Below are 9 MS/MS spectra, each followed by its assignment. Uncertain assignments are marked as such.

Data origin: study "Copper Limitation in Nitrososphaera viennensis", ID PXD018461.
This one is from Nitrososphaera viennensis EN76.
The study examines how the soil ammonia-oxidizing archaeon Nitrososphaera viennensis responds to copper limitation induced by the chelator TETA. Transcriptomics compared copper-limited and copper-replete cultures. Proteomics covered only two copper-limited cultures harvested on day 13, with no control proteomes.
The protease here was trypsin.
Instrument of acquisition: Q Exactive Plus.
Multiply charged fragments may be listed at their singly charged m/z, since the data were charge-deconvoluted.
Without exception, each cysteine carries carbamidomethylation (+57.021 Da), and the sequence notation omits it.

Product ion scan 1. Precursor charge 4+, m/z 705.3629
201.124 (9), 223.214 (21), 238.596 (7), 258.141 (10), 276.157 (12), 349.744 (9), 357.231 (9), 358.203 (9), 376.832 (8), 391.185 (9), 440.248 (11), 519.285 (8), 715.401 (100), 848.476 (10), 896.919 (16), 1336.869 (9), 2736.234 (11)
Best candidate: KFDYDEISNILHDMAIVVPVKDEK 60%
Neutral mass: 2817.422 Da
Identified fragments:
int. IS	201.12
y2	276.16
y6²⁺	358.20
y3	391.19
y4	519.29
y6	715.40
b15²⁺	896.92

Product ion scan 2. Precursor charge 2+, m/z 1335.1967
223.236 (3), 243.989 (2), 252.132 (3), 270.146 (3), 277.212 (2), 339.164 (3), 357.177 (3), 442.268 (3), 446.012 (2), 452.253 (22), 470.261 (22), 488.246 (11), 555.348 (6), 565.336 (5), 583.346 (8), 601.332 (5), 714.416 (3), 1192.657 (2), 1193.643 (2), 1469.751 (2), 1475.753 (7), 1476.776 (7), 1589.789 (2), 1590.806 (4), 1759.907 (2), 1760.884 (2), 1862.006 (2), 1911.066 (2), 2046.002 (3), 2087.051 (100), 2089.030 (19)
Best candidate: SPATLIPETAVNPADMAYIILPESR 90%
Modifications: none
Monoisotopic mass: 2668.3782 Da
Cleavages seen: 9 of 24
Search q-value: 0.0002
Neutral mass: 2668.379 Da
Identified fragments:
int. PAT-H2O	252.13
int. PAT	270.15
b4-H2O	339.16
b4	357.18
a5	442.27
b5-H2O	452.25
b5	470.26
y4	488.25
a6	555.35
b6-H2O	565.34
b6	583.35
y5	601.33
y6	714.42
y13	1475.75
y14	1589.79
y14 isotope	1590.81
y16	1759.91
y19	2087.05

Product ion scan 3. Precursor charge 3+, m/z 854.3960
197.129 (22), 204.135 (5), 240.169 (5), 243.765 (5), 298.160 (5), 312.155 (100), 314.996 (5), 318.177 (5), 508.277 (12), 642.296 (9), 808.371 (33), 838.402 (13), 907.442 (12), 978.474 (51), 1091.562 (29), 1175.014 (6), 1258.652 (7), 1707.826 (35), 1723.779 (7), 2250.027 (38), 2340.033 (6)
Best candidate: PVDPVCGIEMDQELAVSHEHNGK 90%
Modifications: only the fixed ones
Monoisotopic mass: 2560.1686 Da
Cleavages seen: 10 of 22
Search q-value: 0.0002
Neutral mass: 2560.166 Da
Identified fragments:
b2	197.13
y2	204.14
b3	312.16
y3	318.18
b5	508.28
y7	808.37
y8	907.44
y9	978.47
y10	1091.56
y15	1723.78
y20	2250.03
b21-H2O	2340.03

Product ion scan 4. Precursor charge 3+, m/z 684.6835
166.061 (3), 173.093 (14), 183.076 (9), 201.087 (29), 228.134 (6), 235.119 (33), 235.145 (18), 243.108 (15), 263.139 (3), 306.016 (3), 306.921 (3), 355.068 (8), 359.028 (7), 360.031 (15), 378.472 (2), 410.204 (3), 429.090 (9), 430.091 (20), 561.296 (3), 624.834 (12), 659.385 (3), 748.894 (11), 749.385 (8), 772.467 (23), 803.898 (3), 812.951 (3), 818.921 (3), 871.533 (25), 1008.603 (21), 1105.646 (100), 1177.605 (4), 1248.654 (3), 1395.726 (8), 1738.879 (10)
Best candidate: EAINQTFAGTGSSVKEERK 90%
Modifications: none
Monoisotopic mass: 2051.0283 Da
Cleavages seen: 7 of 18
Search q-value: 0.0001
Neutral mass: 2051.029 Da
Identified fragments:
a2	173.09
b2-H2O	183.08
b2	201.09
b4-H2O	410.20
y4	561.30
y12²⁺	624.83
y14²⁺	748.89
y11	1177.61
y12	1248.65
y13	1395.73
y16	1738.88

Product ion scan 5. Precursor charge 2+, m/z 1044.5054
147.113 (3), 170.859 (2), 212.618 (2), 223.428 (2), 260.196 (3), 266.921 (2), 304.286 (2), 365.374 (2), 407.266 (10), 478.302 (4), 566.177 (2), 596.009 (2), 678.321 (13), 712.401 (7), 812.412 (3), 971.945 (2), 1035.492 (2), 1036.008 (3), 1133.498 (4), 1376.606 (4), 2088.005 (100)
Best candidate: VSYDGRPENDKDYAAFLK 90%
Modifications: none
Monoisotopic mass: 2086.9960 Da
Cleavages seen: 8 of 17
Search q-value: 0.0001
Neutral mass: 2086.996 Da
Identified fragments:
y1	147.11
y2	260.20
y3	407.27
y4	478.30
b6	678.32
y6	712.40
y14²⁺	812.41
precursor-H2O²⁺	1035.49
b10	1133.50
b12	1376.61
precursor	2088.01

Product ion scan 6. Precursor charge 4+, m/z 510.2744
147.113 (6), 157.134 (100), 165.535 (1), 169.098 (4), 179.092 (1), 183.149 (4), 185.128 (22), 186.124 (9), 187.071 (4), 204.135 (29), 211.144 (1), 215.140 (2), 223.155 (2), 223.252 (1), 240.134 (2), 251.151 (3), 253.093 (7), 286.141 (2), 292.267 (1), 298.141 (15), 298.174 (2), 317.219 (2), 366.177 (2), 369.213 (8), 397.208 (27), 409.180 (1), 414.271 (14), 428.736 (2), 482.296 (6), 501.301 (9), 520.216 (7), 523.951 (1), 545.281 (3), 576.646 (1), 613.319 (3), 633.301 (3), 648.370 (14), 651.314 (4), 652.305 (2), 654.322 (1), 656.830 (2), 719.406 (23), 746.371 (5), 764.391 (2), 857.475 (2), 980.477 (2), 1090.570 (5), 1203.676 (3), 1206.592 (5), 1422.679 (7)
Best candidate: AIEGVDHIIFSHAFSPIGK 99%
Modifications: none
Monoisotopic mass: 2037.0684 Da
Cleavages seen: 10 of 18
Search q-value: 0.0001
Neutral mass: 2037.068 Da
Identified fragments:
y1	147.11
a2	157.13
int. PI-CO	183.15
b2	185.13
y2-H2O	186.12
int. EG	187.07
y2	204.14
int. PI	211.14
y5²⁺	251.15
int. DH	253.09
int. EGV	286.14
int. SPI	298.17
y3	317.22
int. DHI	366.18
int. GVDH	409.18
y4	414.27
y8²⁺	428.74
y5	501.30
y6	648.37
y7	719.41
y10	1090.57

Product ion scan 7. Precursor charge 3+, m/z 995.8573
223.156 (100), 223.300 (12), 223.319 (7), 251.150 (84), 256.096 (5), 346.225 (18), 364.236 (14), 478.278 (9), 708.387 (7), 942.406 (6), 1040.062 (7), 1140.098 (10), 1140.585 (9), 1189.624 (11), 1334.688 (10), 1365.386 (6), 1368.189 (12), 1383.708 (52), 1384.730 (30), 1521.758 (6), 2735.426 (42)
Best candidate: HIINMVAESIASAKHPEGKEALELQNR 60%
Neutral mass: 2984.550 Da
Identified fragments:
a2	223.16
b2	251.15
b3-H2O	346.23
b3	364.24
b4	478.28
b6	708.39
y10-NH3	1140.59
y12	1383.71
y25	2735.43

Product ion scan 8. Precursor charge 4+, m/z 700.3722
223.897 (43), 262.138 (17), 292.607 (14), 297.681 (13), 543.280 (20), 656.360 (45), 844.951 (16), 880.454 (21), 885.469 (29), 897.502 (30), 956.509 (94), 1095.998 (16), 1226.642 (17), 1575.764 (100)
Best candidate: TGLGDVLIGAAAAIADYNGVASASHIKDK 90%
Modifications: none
Monoisotopic mass: 2797.4610 Da
Cleavages seen: 9 of 28
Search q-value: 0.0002
Neutral mass: 2797.460 Da
Identified fragments:
y2	262.14
b6	543.28
b7	656.36
y17²⁺	880.45
y8	885.47
b10	897.50
y9	956.51
y12	1226.64
y15	1575.76

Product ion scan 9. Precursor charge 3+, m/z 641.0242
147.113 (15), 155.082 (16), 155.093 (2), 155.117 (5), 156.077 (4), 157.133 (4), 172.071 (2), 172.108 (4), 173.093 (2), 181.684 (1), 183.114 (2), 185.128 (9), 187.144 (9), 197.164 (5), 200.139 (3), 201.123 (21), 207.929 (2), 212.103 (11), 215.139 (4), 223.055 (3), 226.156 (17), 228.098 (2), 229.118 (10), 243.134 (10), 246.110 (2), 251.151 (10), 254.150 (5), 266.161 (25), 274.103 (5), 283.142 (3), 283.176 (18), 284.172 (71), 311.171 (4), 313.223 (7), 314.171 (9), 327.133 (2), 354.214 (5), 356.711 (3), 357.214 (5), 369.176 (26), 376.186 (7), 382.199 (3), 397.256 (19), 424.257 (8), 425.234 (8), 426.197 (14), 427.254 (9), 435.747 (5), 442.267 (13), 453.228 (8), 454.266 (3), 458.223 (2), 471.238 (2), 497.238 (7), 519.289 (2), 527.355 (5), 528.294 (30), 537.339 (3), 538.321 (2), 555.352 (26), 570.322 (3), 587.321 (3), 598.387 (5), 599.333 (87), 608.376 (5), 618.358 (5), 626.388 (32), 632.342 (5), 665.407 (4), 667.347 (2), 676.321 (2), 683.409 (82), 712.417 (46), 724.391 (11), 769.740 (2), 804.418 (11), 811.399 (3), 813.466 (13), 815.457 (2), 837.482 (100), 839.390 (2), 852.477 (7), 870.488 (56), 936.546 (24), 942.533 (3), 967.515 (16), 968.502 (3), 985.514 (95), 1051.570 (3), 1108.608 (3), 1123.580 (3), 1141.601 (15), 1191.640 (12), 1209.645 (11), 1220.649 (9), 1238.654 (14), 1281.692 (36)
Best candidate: KALEIAGPGVDGTIAMLHK 99%
Modifications: none
Monoisotopic mass: 1920.0503 Da
Cleavages seen: 17 of 18
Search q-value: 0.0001
Neutral mass: 1920.051 Da
Identified fragments:
y1	147.11
int. GP	155.08
int. AL-CO	157.13
b2-NH3	183.11
int. AL	185.13
int. TI-CO	187.14
b2	200.14
int. GPG	212.10
int. TI	215.14
int. LE	243.13
int. LH	251.15
int. PGV	254.15
y2-H2O	266.16
int. DGT	274.10
int. AGPG	283.14
y2	284.17
int. GPGV	311.17
b3	313.22
int. ALE	314.17
y6²⁺	356.71
int. PGVD	369.18
y3	397.26
b4-H2O	424.26
b4-NH3	425.23
int. PGVDG	426.20
int. ALEI	427.25
y8²⁺	435.75
b4	442.27
int. AMLH	453.23
a5	527.36
y4	528.29
b5-H2O	537.34
b5-NH3	538.32
b5	555.35
y5	599.33
b6-H2O	608.38
b6	626.39
b7	683.41
y6	712.42
y7	813.47
b9	837.48
y8-H2O	852.48
y8	870.49
b10	936.55
y9	985.51
b11	1051.57
b12	1108.61
y11	1141.60
b13-H2O	1191.64
b13	1209.65
y12-H2O	1220.65
y12	1238.65